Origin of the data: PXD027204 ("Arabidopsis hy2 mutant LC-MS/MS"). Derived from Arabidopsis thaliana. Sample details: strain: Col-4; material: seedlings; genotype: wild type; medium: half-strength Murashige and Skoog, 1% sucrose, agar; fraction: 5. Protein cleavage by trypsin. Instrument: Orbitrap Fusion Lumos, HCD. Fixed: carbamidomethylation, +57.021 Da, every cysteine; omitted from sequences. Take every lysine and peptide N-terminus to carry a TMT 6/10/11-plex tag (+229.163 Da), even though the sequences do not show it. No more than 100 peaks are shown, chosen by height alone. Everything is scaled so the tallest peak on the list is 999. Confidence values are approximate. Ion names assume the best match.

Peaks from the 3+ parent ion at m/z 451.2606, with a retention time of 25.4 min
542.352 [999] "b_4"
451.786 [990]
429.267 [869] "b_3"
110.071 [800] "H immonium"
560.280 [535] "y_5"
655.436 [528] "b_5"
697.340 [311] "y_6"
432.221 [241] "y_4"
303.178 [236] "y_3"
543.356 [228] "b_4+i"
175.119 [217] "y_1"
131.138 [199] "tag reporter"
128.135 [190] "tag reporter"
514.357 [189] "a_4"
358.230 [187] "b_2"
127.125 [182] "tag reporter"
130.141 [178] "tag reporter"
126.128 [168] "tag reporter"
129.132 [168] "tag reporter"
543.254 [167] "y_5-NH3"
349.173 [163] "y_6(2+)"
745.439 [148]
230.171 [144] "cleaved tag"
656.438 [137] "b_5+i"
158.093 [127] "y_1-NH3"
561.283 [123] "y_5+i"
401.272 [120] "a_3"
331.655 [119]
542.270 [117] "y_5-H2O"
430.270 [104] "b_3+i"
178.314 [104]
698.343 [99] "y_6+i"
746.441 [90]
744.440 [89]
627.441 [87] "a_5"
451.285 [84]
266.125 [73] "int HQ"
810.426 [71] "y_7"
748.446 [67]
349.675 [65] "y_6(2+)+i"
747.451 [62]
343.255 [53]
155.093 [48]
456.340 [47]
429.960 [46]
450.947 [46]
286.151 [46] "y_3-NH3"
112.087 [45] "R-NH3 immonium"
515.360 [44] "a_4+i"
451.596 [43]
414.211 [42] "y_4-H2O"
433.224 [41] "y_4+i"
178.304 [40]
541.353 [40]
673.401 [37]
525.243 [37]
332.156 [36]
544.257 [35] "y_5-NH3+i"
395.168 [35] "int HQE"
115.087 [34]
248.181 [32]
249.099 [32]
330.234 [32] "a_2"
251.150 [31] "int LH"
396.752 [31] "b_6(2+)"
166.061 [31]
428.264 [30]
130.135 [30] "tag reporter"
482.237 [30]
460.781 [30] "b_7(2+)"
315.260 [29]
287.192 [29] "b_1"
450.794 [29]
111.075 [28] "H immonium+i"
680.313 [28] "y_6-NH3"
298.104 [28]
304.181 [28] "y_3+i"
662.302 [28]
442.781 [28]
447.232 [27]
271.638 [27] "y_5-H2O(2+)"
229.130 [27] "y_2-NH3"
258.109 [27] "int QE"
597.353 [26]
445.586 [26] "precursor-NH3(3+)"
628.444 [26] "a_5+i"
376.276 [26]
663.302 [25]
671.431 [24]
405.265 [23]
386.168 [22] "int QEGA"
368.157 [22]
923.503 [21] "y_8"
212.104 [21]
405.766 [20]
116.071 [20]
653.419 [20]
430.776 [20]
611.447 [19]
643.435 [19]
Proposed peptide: GAALLHQEGAR
Match confidence: high, 99%
Chemical formula: C55[13C]4H99N18[15N]O17
Theoretical neutral mass: 1350.7571 Da
Precursor mass error: +2.1 ppm
Explained intensity: 75%
Observed mass: 1350.760 Da
Order taken from the database: G9-A10